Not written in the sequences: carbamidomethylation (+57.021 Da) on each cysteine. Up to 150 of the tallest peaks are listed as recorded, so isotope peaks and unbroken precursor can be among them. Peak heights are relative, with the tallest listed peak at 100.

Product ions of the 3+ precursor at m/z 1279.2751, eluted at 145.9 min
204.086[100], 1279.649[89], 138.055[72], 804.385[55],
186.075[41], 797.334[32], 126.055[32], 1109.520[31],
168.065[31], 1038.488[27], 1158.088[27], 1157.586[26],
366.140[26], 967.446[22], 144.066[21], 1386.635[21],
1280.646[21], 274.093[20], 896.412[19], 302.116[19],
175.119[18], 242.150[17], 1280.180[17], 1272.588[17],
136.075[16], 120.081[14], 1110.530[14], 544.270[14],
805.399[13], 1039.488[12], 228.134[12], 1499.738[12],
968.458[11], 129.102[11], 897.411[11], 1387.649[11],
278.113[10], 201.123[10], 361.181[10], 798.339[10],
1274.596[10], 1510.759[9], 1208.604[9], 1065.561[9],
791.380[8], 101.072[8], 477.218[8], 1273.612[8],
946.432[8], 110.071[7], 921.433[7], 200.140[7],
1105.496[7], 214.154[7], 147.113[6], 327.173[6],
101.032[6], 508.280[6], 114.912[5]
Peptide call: IQGTFDFFGFNHYTTVLAYNLNYAAAVSSFDADR (prob. 90%)
Modified residues: none; Calculated mass: 3834.7954 Da; Bond coverage: 11 of 33; Source protein: Lactase/phlorizin hydrolase (Lct, F8VPT3); Residues: 1675-1708
Fragment ions:
101.072,imm Q
110.071,imm H
120.081,imm F
136.075,imm Y
175.119,y1
214.154,a2
242.150,b2
361.181,y3
791.380,b7-H2O
797.334,y7
798.339,y7 M+1
896.412,y8
897.411,y8 M+1
967.446,y9
968.458,y9 M+1
1038.488,y10
1039.488,y10 M+1
1109.520,y11
1110.530,y11 M+1
1272.588,y12
1273.612,prec-NH3+++
1274.596,b11
1386.635,y13
1387.649,y13 M+1

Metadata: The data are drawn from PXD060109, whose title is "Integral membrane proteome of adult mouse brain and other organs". The sample material stems from Mus musculus. Sample details: genotype: wild type; material: intestine; extract: integral membrane fraction (carbonate-extracted); time: adult. Protease used: trypsin.